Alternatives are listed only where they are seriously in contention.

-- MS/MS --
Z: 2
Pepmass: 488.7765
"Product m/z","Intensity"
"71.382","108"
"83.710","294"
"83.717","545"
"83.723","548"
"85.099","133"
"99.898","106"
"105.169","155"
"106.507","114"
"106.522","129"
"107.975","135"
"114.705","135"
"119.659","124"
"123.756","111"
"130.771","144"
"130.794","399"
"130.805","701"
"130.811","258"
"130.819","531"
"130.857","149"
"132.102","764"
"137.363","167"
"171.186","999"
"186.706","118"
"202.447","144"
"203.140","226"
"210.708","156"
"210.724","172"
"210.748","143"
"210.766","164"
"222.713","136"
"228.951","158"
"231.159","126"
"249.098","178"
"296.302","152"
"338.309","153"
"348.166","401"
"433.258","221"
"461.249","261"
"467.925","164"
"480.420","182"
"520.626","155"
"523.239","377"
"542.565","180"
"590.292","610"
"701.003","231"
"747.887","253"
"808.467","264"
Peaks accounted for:
- 132.102: y1
- 203.140: y2
- 433.258: y8^2
- 249.098: b2
- 348.166: b3
- 461.249: b4
- 590.292: b5
Possible identities:
- (pyro)-QHVLEIAAL [99%]
Mods: cyclisation to pyroglutamate on the N-terminus; Calculated monoisotopic mass: 975.5389 Da; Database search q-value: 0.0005; Taxon: Homo sapiens; Neutral mass: 975.538 Da; Order taken from the database: I6-A7

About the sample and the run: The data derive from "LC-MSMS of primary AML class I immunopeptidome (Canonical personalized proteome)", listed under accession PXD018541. The analysed material came from Homo sapiens. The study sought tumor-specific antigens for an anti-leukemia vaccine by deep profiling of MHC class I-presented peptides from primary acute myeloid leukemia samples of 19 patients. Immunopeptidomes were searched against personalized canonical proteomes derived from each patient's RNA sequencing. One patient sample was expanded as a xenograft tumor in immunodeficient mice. Conditions of this sample: material: leukemic blasts; clinical group: acute myeloid leukemia; extract: MHC class I peptides. No protease digestion was performed before the peptides were measured. MS instrument: Q Exactive HF.